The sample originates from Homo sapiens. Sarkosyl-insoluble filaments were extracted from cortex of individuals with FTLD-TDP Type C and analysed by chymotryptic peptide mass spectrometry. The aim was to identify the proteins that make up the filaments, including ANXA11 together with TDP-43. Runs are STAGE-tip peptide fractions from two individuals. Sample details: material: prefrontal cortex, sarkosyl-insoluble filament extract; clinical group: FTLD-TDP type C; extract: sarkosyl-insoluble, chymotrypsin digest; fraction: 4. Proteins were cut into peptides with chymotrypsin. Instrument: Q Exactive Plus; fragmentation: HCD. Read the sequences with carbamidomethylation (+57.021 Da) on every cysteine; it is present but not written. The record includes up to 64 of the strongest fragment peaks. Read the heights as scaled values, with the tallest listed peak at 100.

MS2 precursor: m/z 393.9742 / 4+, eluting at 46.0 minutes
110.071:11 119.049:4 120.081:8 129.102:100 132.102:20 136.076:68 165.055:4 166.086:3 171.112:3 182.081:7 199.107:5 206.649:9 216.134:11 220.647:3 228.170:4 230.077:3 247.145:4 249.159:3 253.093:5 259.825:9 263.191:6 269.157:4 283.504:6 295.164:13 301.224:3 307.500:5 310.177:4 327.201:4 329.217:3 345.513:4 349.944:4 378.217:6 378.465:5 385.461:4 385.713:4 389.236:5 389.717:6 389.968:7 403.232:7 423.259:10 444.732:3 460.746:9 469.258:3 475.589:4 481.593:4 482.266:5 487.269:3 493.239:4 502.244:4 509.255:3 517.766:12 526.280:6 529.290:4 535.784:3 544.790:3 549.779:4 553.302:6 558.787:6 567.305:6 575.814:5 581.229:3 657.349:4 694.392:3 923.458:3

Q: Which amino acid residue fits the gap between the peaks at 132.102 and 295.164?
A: The gap comes to 163.062. The residue that fits is tyrosine (Y), residue mass 163.063.

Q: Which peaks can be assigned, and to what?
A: 110.07 = immonium H; 132.10 = y(1); 136.08 = immonium Y; 199.11 = b(2)-NH3; 216.13 = b(2); 220.65 = b(4)-NH3^2; 228.17 = internal-VK; 230.08 = internal-DN; 253.09 = internal-DH; 295.16 = y(2); 310.18 = y(5)-NH3^2; 327.20 = b(3)-NH3; 329.22 = internal-SKL; 389.72 = parent-NH3^4; 389.97 = parent-NH3^4 isotope; 403.23 = b(7)-NH3^2; 423.26 = y(3); 444.73 = y(7)^2; 460.75 = b(8)-NH3^2; 469.26 = b(8)^2; 482.27 = y(12)^3; 493.24 = y(8)-H2O^2; 502.24 = y(8)^2; 517.77 = b(9)-NH3^2; 526.28 = b(9)^2; 549.78 = y(9)-H2O^2; 558.79 = y(9)^2; 567.31 = b(10)-NH3^2; 575.81 = b(10)^2

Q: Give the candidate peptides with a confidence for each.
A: KSKLLDHDNVKYL (prob. 0.99)

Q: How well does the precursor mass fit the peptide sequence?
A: The error is +0.4 ppm, given a calculated m/z of 393.9741.